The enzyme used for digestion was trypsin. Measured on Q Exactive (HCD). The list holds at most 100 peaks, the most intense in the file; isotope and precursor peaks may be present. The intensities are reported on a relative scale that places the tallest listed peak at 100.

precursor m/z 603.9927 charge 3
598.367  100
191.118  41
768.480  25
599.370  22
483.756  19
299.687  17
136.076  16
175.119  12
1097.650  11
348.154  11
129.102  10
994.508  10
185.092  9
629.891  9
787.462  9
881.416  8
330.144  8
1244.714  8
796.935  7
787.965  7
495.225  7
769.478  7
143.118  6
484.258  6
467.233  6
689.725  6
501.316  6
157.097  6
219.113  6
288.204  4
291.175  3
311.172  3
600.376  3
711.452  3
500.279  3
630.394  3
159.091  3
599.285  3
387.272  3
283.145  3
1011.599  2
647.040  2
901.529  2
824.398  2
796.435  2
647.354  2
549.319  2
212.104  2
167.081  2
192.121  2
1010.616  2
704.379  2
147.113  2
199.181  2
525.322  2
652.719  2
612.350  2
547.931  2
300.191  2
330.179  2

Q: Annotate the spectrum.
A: 175.119 y1 +R; 288.204 y2 +L; 387.272 y3 +V; 501.316 y4 +N; 598.367 y5 +P; 299.687 y5^2; 711.452 y6 +I; 768.480 y7 +G; 1010.616 y8 +K[+114.0429]; 1097.650 y9 +S; 549.319 y9^2; 1244.714 y10 +F; 796.435 y13^2 +PSY; 219.113 b2 +AF; 291.175 y5-NH3^2; 191.118 a2; 157.097 int PS-CO; 167.081 int PS-H2O; 185.092 int PS; 212.104 int PN; 311.172 int PNV; 330.144 int PSY-H2O; 330.179 int SK[+114.0429]; 348.154 int PSY; 495.225 int FPSY; 824.398 int PSYFSK[+114.0429]; 136.076 imm(Y); 192.121 a2 M+1; 300.191 y5^2 M+1; 599.370 y5 M+1; 600.376 y5 M+2; 769.478 y7 M+1

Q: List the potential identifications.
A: AFPSYFSK[+114.0429]GIPNVLR (confident)